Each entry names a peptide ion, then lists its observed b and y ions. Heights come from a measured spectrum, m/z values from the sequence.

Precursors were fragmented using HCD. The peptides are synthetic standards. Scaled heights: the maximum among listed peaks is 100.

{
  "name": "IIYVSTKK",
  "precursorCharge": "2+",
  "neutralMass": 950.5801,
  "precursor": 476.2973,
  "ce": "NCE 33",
  "mz": [147.113, 227.175, 275.208, 363.213, 376.255, 390.239, 419.755, 463.287, 562.356, 725.419, 838.503],
  "RelativeIntensity": [17, 22, 12, 3, 8, 4, 2, 27, 19, 100, 21],
  "assignment": ["y1", "b2", "y2", "y6++", "y3", "b3", "y7++", "y4", "y5", "y6", "y7"]
}

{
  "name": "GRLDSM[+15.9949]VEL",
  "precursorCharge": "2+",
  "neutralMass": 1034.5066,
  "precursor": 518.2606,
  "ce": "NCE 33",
  "mz": [132.102, 214.130, 261.145, 338.658, 388.192, 442.241, 529.273, 676.308, 775.377, 904.419],
  "RelativeIntensity": [24, 2, 3, 16, 2, 14, 20, 100, 40, 18],
  "assignment": ["y1", "b2", "y2", "b6++", "b7++", "b4", "b5", "b6", "b7", "b8"]
}

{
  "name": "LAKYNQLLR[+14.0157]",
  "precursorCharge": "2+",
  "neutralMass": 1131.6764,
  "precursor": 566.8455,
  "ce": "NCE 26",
  "mz": [185.128, 189.135, 302.219, 313.223, 415.303, 474.785, 476.287, 510.303, 543.361, 590.330, 657.404, 820.468, 831.472, 944.556, 948.562],
  "RelativeIntensity": [5, 10, 4, 6, 2, 100, 11, 45, 5, 2, 29, 67, 1, 2, 14],
  "assignment": ["b2", "y1", "y2", "b3", "y3", "y7++", "b4", "y8++", "y4", "b5", "y5", "y6", "b7", "b8", "y7"]
}

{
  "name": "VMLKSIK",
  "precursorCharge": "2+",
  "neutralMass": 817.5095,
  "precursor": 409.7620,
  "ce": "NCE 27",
  "mz": [147.113, 231.116, 260.197, 294.708, 344.200, 347.229, 360.228, 472.295, 475.324, 559.327, 588.408, 672.411, 719.448],
  "RelativeIntensity": [12, 25, 2, 4, 2, 16, 32, 1, 18, 3, 100, 3, 59],
  "assignment": ["y1", "b2", "y2", "y5++", "b3", "y3", "y6++", "b4", "y4", "b5", "y5", "b6", "y6"]
}

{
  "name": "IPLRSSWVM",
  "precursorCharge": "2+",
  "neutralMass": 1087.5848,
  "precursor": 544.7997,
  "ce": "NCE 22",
  "mz": [150.058, 211.144, 249.127, 324.228, 420.740, 435.206, 470.274, 480.329, 488.258, 654.393, 765.371, 840.473, 878.455, 939.541, 975.508],
  "RelativeIntensity": [57, 9, 39, 3, 23, 4, 100, 6, 99, 9, 5, 93, 18, 79, 44],
  "assignment": ["y1", "b2", "y2", "b3", "b7++", "y3", "b8++", "b4", "y8++", "b6", "y6", "b7", "y7", "b8", "y8"]
}